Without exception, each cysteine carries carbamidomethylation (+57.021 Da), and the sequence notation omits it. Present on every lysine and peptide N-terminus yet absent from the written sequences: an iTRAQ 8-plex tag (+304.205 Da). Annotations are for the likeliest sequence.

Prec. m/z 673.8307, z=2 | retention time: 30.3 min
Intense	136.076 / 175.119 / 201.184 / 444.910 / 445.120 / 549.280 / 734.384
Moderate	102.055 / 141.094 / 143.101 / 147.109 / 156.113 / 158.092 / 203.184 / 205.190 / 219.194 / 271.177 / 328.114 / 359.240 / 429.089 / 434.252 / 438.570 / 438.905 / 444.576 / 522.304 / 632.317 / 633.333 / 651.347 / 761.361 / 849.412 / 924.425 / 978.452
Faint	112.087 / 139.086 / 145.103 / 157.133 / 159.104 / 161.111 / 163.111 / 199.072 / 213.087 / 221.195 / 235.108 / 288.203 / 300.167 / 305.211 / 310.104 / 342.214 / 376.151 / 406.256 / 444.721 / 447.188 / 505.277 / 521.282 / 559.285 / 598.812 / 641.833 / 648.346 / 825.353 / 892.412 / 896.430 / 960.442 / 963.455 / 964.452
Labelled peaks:
102.055  immonium E
112.087  immonium R-NH3
136.076  immonium Y
158.092  y1-NH3
175.119  y1
271.177  y2-NH3
288.203  y2
305.211  intact tag
342.214  y3-NH3
359.240  y3
406.256  a1
434.252  b1
505.277  y4-NH3
521.282  a2
522.304  y4
549.280  b2
632.317  b3-CH4SO
633.333  y5-H2O
641.833  p-CH4SO 2+
651.347  y5
734.384  y6-CH4SO
761.361  b4-CH4SO
825.353  b4
849.412  y7-CH4SO
924.425  b5-CH4SO
Suggested sequence: EDM[+15.9949]EYALR (99%)
Mass error: -1.7 ppm | Matched intensity: 48% | Bonds covered: 7 of 7 | From protein: Serine/arginine-rich splicing factor 9 (Srsf9, Q5PPI1) | Protein positions: 156-163 | Residues whose order the peaks leave open: none

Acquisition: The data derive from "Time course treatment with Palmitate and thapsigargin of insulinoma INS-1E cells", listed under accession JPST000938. The sample is from Rattus rattus. Sample details: material: INS-1E insulinoma cells; strain: INS-1E. The protease here was trypsin. Instrument and fragmentation method: LTQ Orbitrap Velos, HCD.